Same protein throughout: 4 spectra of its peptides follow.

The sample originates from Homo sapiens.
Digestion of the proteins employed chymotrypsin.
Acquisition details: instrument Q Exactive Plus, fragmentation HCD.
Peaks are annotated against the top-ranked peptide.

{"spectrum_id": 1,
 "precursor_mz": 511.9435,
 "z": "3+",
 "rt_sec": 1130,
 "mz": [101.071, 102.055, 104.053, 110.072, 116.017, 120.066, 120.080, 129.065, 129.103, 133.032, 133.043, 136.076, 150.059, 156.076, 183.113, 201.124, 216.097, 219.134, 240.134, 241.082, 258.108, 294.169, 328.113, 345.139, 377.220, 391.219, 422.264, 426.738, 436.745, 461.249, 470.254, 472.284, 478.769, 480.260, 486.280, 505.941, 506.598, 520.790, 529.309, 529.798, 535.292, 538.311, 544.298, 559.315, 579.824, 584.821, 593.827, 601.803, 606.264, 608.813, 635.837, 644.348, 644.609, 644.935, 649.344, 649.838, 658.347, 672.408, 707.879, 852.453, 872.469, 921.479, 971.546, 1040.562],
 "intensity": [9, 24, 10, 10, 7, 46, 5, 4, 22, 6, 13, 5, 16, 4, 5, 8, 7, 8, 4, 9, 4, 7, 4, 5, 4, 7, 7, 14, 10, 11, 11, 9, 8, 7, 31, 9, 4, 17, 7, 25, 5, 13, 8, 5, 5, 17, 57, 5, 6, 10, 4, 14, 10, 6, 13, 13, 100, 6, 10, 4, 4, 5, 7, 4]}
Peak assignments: y1 +T at 120.066, y2 +V at 219.134, b2 +RH at 294.169, b3 +K at 422.264, b4 +H at 559.315, b5 +I at 672.408, b7^2 +AE at 436.745, b8 +V at 971.546, b8^2 at 486.280, b9^2 +S at 529.798, b10^2 +Q at 593.827, b11^2 +E at 658.347, b12^2 +V at 707.879, y1-H2O at 102.055, y2-H2O at 201.124, b9-H2O at 1040.562, b9-H2O^2 at 520.790, b10-H2O^2 at 584.821, b11-H2O^2 at 649.344, b11-NH3^2 at 649.838, prec-H2O^3 at 505.941, internal-SQ at 216.097, internal-QE at 258.108, internal-SQE at 345.139, immonium Q at 101.071, immonium H at 110.072
Rank 1: RHKHIAEVSQEVT 99%

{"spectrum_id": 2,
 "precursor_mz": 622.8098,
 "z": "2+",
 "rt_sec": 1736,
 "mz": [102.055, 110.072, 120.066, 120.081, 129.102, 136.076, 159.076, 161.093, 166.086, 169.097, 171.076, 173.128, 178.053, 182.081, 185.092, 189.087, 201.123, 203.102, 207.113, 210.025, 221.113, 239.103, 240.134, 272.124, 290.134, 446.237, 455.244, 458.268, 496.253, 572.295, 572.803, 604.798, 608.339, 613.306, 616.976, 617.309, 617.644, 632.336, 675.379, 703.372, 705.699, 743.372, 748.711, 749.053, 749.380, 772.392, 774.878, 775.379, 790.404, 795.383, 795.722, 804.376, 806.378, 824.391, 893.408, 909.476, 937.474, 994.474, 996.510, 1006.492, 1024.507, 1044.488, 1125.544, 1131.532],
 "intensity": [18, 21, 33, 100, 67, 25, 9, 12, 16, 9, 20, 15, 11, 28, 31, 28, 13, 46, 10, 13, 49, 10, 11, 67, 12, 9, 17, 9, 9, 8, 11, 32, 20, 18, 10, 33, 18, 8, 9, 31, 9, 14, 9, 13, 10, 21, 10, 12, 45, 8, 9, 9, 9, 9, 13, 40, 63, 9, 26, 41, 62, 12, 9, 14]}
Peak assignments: y1 +T at 120.066, y2 +T at 221.113, y10 at 1044.488, y11 +S at 1131.532, b2 +IS at 201.123, b4 +TR at 458.268, b6 +SS at 632.336, b7 +A at 703.372, b8 +S at 790.404, b9 +F at 937.474, b10 +S at 1024.507, b11 +T at 1125.544, y1-H2O at 102.055, y2-H2O at 203.102, y3-H2O at 290.134, b8-H2O at 772.392, b10-H2O at 1006.492, a2 at 173.128, a7 at 675.379, a9 at 909.476, a10 at 996.510, internal-SA at 159.076, internal-ST-CO at 161.093, internal-ST-H2O at 171.076, internal-ST at 189.087, immonium F at 120.081
Rank 1: ISTRSSASFSTT 99%

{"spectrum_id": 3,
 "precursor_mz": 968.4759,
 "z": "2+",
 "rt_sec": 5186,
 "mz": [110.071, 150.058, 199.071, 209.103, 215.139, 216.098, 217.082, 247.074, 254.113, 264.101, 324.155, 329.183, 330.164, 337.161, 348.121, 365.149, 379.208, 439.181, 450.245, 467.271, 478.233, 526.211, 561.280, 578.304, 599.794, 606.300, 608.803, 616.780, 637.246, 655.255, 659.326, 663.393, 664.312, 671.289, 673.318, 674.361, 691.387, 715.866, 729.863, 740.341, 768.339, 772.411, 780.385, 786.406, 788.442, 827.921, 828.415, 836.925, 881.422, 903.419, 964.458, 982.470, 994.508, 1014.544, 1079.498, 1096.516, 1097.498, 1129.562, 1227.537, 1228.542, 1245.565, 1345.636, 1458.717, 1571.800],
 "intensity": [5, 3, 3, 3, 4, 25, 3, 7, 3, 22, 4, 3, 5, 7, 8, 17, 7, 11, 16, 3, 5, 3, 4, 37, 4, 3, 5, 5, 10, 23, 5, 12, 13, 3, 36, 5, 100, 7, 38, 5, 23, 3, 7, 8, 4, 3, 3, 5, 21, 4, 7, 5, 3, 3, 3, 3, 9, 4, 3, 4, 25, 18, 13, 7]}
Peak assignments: y1 +M at 150.058, y2 +N at 264.101, y3 +T at 365.149, y4 +I at 478.233, y11 at 1245.565, b3 +IQH at 379.208, b4 +A at 450.245, b5 +Q at 578.304, b6 +I at 691.387, b7 +P at 788.442, b9 +PE at 1014.544, b10 +D at 1129.562, b11^2 +S at 608.803, b12 +E at 1345.636, b12^2 at 673.318, b13 +I at 1458.717, b13^2 at 729.863, b14 +I at 1571.800, b14^2 at 786.406, b15^2 +T at 836.925, y2-NH3 at 247.074, y3-NH3 at 348.121, y11-NH3 at 1228.542, y16-NH3^2 at 903.419, b5-NH3 at 561.280, b6-NH3 at 674.361, b11-H2O^2 at 599.794, b12-H2O^2 at 664.312, b15-H2O^2 at 827.921, b15-NH3^2 at 828.415, a6 at 663.393, internal-SE-H2O at 199.071, internal-HA at 209.103, internal-IT at 215.139, internal-TN at 216.098, internal-SE at 217.082, internal-PPE at 324.155, internal-ITN at 329.183, internal-SEI at 330.164, internal-QHA at 337.161, internal-PPED at 439.181, internal-PPEDS at 526.211, internal-PPEDSE at 655.255, internal-PEDSEI at 671.289, immonium H at 110.071
Rank 1: IQHAQIPPEDSEIITNM 99%

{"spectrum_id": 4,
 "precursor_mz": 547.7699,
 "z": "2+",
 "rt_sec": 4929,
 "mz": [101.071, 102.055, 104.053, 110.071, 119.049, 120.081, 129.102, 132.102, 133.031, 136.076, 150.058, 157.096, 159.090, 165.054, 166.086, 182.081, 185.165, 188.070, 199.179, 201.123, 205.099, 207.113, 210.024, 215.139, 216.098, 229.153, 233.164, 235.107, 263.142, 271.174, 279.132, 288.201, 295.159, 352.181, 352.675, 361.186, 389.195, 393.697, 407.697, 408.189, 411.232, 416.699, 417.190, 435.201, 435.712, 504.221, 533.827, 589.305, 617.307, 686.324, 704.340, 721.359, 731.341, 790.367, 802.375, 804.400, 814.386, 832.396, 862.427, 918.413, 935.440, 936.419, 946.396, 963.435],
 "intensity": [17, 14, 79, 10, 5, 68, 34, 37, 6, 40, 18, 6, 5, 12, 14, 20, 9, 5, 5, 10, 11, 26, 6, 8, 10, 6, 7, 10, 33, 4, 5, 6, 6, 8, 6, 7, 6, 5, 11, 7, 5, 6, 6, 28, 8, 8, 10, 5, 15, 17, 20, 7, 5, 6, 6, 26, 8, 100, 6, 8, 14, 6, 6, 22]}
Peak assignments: y1 +L at 132.102, y2 +M at 263.142, b3 +TMR at 389.195, b4 +D at 504.221, b5 +L at 617.307, b6 +S at 704.340, b6^2 at 352.675, b7 +Q at 832.396, b7^2 at 416.699, b8 +M at 963.435, b6-H2O at 686.324, b7-H2O at 814.386, b7-H2O^2 at 407.697, b7-NH3^2 at 408.189, a2 at 205.099, a7 at 804.400, a8 at 935.440, internal-LS at 201.123, internal-SQ at 216.098, immonium Q at 101.071, immonium M at 104.053
Rank 1: TMRDLSQML 99%

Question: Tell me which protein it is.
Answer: Syntaxin-binding protein 1 (STXBP1, P61764).

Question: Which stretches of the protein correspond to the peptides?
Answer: RHKHIAEVSQEVT (292-304), TMRDLSQML (323-331), IQHAQIPPEDSEIITNM (427-443), ISTRSSASFSTT (502-513).

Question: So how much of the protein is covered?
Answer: That is 51 of 594 residues, so 9%.